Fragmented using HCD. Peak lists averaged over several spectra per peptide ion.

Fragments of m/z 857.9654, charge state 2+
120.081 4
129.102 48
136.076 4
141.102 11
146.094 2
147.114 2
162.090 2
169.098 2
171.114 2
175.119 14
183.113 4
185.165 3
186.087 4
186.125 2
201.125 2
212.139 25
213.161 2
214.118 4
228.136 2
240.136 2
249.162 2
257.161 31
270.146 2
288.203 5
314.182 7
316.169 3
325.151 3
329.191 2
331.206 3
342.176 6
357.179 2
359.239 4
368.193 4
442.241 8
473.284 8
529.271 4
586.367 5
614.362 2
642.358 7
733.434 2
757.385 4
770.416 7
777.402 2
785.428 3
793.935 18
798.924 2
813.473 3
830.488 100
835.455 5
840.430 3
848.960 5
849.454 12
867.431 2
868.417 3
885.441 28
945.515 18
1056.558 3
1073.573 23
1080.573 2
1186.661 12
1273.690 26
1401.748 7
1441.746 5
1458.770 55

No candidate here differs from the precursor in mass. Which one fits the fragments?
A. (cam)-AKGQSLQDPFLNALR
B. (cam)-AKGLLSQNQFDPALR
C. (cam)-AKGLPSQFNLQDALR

A

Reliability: fairly high
Fragment ions: 120.081 = imm(F), 175.119 = y1, 183.113 = internal-SL-H2O, 186.087 = internal-GQ, 186.125 = internal-KG, 201.125 = internal-SL, 228.136 = internal-LN, 240.136 = b2-NH3, 257.161 = b2, 288.203 = y2, 314.182 = b3, 357.179 = internal-LQD, 359.239 = y3, 442.241 = b4, 473.284 = y4, 529.271 = b5, 586.367 = y5, 614.362 = a6, 642.358 = b6, 733.434 = y6, 770.416 = b7, 785.428 = y14-NH3(2+), 793.935 = y14(2+), 830.488 = y7, 848.960 = parent-H2O(2+), 849.454 = parent-NH3(2+), 867.431 = b8-H2O, 868.417 = b8-NH3, 885.441 = b8, 945.515 = y8, 1073.573 = y9, 1186.661 = y10, 1273.690 = y11, 1401.748 = y12, 1441.746 = y13-NH3, 1458.770 = y13